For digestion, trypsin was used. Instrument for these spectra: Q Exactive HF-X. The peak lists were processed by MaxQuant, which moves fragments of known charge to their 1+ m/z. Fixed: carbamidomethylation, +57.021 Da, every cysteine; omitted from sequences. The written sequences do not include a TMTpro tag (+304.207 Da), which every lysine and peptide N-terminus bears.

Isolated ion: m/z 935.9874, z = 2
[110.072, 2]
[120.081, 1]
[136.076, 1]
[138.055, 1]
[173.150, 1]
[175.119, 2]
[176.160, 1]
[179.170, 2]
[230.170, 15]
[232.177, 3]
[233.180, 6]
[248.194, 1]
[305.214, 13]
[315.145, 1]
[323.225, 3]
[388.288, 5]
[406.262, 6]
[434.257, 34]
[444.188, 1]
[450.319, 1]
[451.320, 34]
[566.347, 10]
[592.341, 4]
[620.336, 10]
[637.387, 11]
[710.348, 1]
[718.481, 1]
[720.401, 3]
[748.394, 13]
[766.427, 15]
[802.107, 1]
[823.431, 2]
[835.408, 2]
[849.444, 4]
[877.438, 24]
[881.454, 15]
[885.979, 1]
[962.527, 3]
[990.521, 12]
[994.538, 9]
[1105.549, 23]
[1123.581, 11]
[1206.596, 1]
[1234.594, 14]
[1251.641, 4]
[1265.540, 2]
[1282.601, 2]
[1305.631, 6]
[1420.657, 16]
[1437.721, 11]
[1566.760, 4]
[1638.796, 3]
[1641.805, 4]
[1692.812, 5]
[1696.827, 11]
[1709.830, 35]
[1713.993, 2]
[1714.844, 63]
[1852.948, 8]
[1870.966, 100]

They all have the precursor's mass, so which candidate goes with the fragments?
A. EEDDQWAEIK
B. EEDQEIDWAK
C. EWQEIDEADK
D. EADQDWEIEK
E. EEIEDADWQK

C, EWQEIDEADK. For the b and y ions, the match counts are 4 for A, 4 for B, 18 for C, 7 for D and 4 for E.

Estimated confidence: confident, 99%
Peaks accounted for: 305.214 -> whole tag; 315.145 -> int. WQ; 406.262 -> a1; 434.257 -> b1; 444.188 -> int. WQE; 451.320 -> y1; 566.347 -> y2; 592.341 -> a2; 620.336 -> b2; 637.387 -> y3; 720.401 -> a3; 748.394 -> b3; 766.427 -> y4; 849.444 -> a4; 877.438 -> b4; 881.454 -> y5; 962.527 -> a5; 990.521 -> b5; 994.538 -> y6; 1105.549 -> b6; 1123.581 -> y7; 1206.596 -> a7; 1234.594 -> b7; 1251.641 -> y8; 1305.631 -> b8; 1420.657 -> b9; 1437.721 -> y9; 1870.966 -> precursor